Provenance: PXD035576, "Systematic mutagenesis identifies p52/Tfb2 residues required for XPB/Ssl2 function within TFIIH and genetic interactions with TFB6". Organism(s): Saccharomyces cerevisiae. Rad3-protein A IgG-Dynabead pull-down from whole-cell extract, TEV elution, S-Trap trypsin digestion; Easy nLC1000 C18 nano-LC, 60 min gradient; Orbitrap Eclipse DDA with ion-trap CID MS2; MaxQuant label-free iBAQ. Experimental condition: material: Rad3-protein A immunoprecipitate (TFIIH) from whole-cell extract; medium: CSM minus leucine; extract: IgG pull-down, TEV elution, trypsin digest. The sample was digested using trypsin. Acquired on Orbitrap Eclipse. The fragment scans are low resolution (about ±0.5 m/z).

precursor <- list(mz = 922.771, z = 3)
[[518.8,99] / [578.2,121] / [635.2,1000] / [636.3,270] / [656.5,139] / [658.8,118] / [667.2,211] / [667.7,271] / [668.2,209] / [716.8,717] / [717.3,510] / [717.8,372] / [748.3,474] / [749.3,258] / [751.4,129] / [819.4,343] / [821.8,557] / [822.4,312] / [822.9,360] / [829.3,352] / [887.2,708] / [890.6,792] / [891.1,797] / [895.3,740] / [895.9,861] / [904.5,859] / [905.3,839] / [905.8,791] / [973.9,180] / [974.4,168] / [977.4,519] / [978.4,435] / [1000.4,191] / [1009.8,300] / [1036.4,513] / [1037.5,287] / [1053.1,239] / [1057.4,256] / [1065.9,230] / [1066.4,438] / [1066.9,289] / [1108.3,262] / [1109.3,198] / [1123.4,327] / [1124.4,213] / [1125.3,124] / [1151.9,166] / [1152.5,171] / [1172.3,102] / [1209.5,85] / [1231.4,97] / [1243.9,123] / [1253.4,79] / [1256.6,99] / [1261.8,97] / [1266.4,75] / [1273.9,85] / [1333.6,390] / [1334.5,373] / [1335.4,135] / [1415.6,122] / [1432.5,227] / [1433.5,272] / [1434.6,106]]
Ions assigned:
- y5, 578.2
- y6 +G, 635.2
- y7 +L, 748.3
- y8 +A, 819.4
- y10 +GT, 977.4
- y14, 1432.5
- y14^2+, 716.8
- y16^2+ +PL, 821.8
- b11, 1123.4
- b13 +PL, 1333.6
- b13^2+, 667.2
- b16^2+ +PNL, 829.3
- b17^2+ +M, 895.3
- b19^2+ +GT, 973.9
- b20^2+ +A, 1009.8
- b21^2+ +L, 1066.4
- b23^2+ +GN, 1151.9
- b24^2+ +D, 1209.5
- y14-17, 1415.6
- y6 13C, 636.3
- y7 13C, 749.3
- b11 13C, 1124.4
- b13 13C, 1334.5
Top candidate: GSTM[Oxidation]FRPGDSAPLPNLMGTALGNDSSR picked at isotope +1 75% / GSTMFRP[Oxidation]GDSAPLPNLMGTALGNDSSR picked at isotope +1 15%
Protein: Transcription initiation factor IIE subunit alpha (TFA1, P36100); Protein's organism: Saccharomyces cerevisiae; Neutral mass: 2765.291 Da (M+1 peak)